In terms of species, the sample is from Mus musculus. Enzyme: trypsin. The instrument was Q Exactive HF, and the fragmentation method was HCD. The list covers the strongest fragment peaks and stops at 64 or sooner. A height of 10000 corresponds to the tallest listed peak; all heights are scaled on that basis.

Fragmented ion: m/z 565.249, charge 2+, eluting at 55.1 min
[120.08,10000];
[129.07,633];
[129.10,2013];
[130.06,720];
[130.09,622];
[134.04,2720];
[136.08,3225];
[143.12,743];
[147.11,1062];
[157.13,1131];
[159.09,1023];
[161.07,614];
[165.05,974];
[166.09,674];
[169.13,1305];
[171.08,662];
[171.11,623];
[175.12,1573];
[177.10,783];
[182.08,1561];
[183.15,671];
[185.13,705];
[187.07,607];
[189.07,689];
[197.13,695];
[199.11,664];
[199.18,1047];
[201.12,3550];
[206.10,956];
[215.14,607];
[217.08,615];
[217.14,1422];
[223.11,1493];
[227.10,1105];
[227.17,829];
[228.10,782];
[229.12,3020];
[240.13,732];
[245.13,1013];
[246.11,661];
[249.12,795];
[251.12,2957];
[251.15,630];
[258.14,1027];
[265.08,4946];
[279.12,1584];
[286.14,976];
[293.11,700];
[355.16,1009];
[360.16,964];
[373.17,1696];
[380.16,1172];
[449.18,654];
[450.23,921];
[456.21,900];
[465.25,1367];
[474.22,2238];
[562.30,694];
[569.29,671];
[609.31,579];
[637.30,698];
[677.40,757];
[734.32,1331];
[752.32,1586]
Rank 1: MFTSGIDLMD
Confidence: very strong
Matched intensity: 41% | Backbone bonds with an ion: 6 of 9 | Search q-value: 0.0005 | Protein: Delta(3,5)-Delta(2,4)-dienoyl-CoA isomerase, mitochondrial (Ech1, O35459) | Taxon: Mus musculus | Cleavage: one end was not made by the enzyme | Order not fixed by the main ion series: M1-F2, S4-I6
Ion assignments: 120.08 [F immonium], 265.08 [y2+], 251.12 [a2+], 134.04 [y1+], 373.17 [int SGID], 752.32 [b7+], 279.12 [b2+], 734.32 [b7-H2O+], 380.16 [b3+], 258.14 [int SGI], 286.14 [int GID], 360.16 [y3-H2O+], 228.10 [int TSG-H2O], 240.13 [int SGI-H2O], 637.30 [b6+], 246.11 [int TSG], 449.18 [b4-H2O+], 609.31 [a6+]